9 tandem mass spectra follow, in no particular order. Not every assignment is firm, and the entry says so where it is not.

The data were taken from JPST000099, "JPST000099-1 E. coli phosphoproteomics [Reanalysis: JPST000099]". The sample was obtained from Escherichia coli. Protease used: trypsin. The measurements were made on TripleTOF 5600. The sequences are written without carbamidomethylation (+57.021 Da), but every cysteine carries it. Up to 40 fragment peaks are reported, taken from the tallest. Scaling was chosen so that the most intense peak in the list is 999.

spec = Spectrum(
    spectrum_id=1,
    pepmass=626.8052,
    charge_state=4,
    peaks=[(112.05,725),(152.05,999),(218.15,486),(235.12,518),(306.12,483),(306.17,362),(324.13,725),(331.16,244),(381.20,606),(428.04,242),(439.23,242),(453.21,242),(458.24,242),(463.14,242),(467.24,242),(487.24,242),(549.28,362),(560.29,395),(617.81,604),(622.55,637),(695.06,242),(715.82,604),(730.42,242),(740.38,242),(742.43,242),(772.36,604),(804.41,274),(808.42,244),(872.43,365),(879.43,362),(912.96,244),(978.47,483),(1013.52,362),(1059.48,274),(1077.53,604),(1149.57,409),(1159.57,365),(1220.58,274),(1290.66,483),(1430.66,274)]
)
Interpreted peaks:
y2 218.15
y13 1430.66
y13^2+ 715.82
y14^2+ 772.36
y16^2+ 872.43
y18^2+ 978.47
y21^2+ 1159.57
b3 324.13
b5 549.28
b12 1290.66
b17^2+ 912.96
y10-H2O 1059.48
b3-H2O 306.12
b15-H2O^2+ 804.41
b20-H2O^2+ 1077.53
parent-NH3^4+ 622.55
Top candidate: ADHPKPDSLISEHPTAQEAM[Oxidation]DAK
Confidence in the match: high, 90%
From protein: Uncharacterized protein YaiA (yaiA, P0AAN7) | Location: 32-54 | Protein's organism: Escherichia coli

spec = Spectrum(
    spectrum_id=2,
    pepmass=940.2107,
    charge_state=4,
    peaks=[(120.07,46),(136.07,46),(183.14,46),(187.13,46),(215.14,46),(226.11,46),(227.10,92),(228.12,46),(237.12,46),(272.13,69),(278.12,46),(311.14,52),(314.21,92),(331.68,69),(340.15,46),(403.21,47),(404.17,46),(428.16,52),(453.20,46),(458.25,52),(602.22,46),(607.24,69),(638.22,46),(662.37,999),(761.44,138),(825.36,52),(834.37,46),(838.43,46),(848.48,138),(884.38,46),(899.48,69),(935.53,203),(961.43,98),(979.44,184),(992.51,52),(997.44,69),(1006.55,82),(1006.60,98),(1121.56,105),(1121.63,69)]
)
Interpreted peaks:
y5 662.37
y5^2+ 331.68
y6 761.44
y7 848.48
y9 1006.55
y10 1121.56
b2 215.14
b3 314.21
b9 997.44
b9-H2O 979.44
int. PE 227.10
int. YN 278.12
Top candidate: TLVYCSEGSPEGFNPQLFTSGTTYDASSVPLYNR
Confidence in the match: low, 60%

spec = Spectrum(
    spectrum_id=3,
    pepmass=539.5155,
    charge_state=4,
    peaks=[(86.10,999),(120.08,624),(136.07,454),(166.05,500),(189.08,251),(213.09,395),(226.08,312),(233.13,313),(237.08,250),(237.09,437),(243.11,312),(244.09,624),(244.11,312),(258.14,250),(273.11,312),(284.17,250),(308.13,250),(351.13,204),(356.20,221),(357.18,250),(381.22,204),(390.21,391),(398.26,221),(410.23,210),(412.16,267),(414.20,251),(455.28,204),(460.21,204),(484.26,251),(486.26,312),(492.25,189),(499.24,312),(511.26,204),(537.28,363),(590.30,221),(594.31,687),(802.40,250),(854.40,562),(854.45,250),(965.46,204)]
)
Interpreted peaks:
y3 390.21
y4 537.28
y5 594.31
y7 854.40
b3 258.14
y8-NH3 965.46
immonium L/I 86.10
immonium F 120.08
immonium Y 136.07
Top candidate: GTVSTESGVLNQQPYGFNTR
Confidence in the match: high, 90%
From protein: Peroxiredoxin OsmC (osmC, P0C0L2) | Location: 20-39 | Protein's organism: Escherichia coli

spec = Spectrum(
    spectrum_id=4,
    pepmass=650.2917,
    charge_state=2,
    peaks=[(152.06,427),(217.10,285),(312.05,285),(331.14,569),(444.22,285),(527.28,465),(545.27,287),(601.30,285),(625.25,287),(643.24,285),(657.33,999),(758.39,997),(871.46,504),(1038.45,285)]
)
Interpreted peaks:
y5 657.33
y6 758.39
y7 871.46
y8 1038.45
b5 643.24
b3-H3PO4 331.14
b4-H3PO4 444.22
b5-H3PO4 545.27
parent-H3PO4^2+ 601.30
Top candidate: FNS[Phospho]LTPEQQR
Confidence in the match: high, 90%
From protein: Autonomous glycyl radical cofactor (grcA, P68067) | Location: 107-116 | Protein's organism: Escherichia coli

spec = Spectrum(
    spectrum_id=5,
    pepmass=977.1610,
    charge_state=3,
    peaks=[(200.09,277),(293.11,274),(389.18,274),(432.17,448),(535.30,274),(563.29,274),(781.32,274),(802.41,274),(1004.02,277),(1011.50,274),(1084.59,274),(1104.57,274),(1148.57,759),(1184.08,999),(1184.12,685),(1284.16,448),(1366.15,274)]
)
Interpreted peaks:
y20^2+ 1004.02
y23^2+ 1148.57
y24^2+ 1184.08
y26^2+ 1284.16
b5 563.29
Top candidate: AQYSIAGMTSGVVVGTDHAAEAITGFFTK
Confidence in the match: low, 60%

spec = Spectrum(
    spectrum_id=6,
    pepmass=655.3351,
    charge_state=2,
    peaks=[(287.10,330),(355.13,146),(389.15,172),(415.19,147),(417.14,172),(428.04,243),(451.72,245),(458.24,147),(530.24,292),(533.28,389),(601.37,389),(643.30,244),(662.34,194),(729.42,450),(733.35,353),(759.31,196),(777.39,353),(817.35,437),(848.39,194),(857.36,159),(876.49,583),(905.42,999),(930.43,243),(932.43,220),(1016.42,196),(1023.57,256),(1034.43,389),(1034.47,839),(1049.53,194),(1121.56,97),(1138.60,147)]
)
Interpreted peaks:
y5 601.37
y6 729.42
y7 876.49
y8 1023.57
y9 1138.60
b3 287.10
y9-NH3 1121.56
b4-NH3 417.14
b8-H2O 932.43
Top candidate: GNDFFQQIVNK
Confidence in the match: very high, 99%
From protein: Fumarate hydratase class I, anaerobic (fumB, P14407) | Location: 531-541 | Protein's organism: Escherichia coli

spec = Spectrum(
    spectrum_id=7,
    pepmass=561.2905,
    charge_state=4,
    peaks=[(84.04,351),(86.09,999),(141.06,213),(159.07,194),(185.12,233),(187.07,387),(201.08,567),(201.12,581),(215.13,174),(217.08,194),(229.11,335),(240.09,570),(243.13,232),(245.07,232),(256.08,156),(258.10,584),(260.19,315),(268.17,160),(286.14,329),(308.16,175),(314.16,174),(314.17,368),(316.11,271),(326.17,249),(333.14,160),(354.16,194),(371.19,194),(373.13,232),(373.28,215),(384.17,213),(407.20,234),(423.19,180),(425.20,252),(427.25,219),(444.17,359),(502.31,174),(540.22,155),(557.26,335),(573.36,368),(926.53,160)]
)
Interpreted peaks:
y2 260.19
y3 373.28
y4 502.31
y5 573.36
b2 187.07
b3 316.11
b4 444.17
b5 557.26
y8-NH3 926.53
b5-NH3 540.22
a2 159.07
int. DIG 286.14
int. EQI 371.19
int. LAEI 427.25
immonium L/I 86.09
Top candidate: ADEQILDIGDASAQELAEILK
Confidence in the match: high, 90%
From protein: Phosphoglycerate kinase (pgk, Q8XD03) | Location: 279-299 | Protein's organism: Escherichia coli

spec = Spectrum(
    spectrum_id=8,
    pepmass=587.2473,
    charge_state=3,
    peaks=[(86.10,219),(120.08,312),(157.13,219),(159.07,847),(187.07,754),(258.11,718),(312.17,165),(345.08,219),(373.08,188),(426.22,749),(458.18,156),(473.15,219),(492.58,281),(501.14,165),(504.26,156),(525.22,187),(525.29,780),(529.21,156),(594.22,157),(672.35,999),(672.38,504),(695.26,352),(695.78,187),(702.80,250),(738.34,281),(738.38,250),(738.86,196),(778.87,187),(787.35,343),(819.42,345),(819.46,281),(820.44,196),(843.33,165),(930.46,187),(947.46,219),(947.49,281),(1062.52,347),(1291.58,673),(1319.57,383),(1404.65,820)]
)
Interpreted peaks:
y2 312.17
y3 426.22
y4 525.29
y5 672.35
y6 819.42
y7 947.49
y8 1062.52
y10^2+ 695.26
y12^2+ 787.35
b2 187.07
b3 258.11
y7-NH3 930.46
y10-H3PO4 1291.58
y11-H3PO4 1404.65
y12-H3PO4^2+ 738.34
b8-H3PO4 843.33
a2 159.07
immonium L/I 86.10
immonium F 120.08
Top candidate: DAALS[Phospho]CDQFFVNHR
Confidence in the match: very high, 99%
From protein: Small ribosomal subunit protein uS2 (rpsB, P0A7V2) | Location: 82-95 | Protein's organism: Escherichia coli

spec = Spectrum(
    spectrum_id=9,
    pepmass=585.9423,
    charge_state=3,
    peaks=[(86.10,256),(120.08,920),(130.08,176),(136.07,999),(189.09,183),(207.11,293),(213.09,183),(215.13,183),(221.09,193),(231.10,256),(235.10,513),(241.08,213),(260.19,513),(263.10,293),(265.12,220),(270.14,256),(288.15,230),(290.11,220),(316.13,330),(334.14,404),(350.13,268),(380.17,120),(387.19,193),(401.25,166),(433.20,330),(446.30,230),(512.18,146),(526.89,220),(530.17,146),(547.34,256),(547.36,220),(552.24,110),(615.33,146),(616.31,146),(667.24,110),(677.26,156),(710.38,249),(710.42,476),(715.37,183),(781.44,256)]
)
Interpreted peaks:
y2 260.19
y4 446.30
y5 547.34
y6 710.42
y7 781.44
b2-H2O 241.08
a2 231.10
int. DFA 334.14
int. EGY 350.13
immonium L/I 86.10
Top candidate: EEGYSFDFAYTSVLK
Confidence in the match: high, 90%
From protein: 2,3-bisphosphoglycerate-dependent phosphoglycerate mutase (gpmA, P62709) | Location: 47-61 | Protein's organism: Escherichia coli